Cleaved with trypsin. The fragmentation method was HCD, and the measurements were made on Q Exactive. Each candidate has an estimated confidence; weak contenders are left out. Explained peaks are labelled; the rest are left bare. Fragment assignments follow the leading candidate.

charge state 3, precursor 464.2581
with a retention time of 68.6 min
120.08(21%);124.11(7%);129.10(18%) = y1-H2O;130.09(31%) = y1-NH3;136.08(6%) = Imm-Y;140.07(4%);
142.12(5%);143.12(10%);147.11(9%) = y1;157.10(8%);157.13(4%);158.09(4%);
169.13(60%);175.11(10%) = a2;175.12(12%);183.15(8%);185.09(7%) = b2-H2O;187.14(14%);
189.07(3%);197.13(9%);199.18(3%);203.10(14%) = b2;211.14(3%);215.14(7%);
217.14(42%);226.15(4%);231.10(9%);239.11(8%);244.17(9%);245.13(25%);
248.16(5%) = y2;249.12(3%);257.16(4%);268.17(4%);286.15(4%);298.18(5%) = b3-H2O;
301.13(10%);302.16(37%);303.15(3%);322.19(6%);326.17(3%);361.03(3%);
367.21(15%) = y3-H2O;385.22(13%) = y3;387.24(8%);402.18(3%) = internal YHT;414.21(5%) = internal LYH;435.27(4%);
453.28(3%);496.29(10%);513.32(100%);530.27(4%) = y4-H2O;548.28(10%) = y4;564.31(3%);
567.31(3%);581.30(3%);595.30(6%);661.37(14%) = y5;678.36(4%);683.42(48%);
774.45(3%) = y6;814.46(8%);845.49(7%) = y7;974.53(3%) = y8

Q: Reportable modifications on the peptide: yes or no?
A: No.

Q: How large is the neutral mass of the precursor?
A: 1389.752 Da, where the mass equals 3 times (m/z − 1.00728).

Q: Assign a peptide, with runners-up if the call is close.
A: TTLTEAILYHTK 0.99

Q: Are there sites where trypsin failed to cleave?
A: The peptide contains none.